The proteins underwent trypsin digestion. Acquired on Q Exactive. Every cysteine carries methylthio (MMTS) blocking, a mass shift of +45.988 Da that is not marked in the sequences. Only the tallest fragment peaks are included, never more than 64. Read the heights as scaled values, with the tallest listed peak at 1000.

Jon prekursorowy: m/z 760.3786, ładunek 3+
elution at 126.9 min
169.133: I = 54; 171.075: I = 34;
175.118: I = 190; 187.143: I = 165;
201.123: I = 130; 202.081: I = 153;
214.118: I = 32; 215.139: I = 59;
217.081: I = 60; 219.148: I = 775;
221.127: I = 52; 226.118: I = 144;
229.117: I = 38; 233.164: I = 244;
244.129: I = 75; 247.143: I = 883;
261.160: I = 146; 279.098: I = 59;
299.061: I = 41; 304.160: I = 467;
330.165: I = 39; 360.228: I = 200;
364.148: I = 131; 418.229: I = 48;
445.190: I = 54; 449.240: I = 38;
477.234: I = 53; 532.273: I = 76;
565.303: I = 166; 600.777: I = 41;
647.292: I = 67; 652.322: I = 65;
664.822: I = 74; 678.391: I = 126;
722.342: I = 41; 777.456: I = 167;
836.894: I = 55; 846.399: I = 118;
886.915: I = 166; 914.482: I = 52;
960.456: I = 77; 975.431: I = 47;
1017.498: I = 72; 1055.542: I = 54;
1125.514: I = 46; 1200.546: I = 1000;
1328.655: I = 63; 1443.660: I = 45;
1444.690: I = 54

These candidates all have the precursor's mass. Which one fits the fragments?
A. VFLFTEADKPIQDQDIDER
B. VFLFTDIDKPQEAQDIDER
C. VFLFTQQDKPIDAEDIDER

(B)
Match counts for b and y ions: 8 for A, 16 for B and 8 for C.

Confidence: 0.99
Labelled peaks: y(1) = 175.118; internal DI-CO = 201.123; internal TD = 217.081; a(2) = 219.148; internal PQ = 226.118; internal DI = 229.117; internal FL-CO = 233.164; internal DK = 244.129; b(2) = 247.143; internal FL = 261.160; y(2) = 304.160; internal TDI = 330.165; b(3) = 360.228; internal FTD = 364.148; internal TDID = 445.190; internal LFTD = 477.234; y(4) = 532.273; y(10)++ = 600.777; y(5) = 647.292; y(11)++ = 664.822; y(12)++ = 722.342; y(7) = 846.399; y(15)++ = 886.915; y(16)++ = 960.456; y(8) = 975.431; y(10) = 1200.546; y(11) = 1328.655; y(12) = 1443.660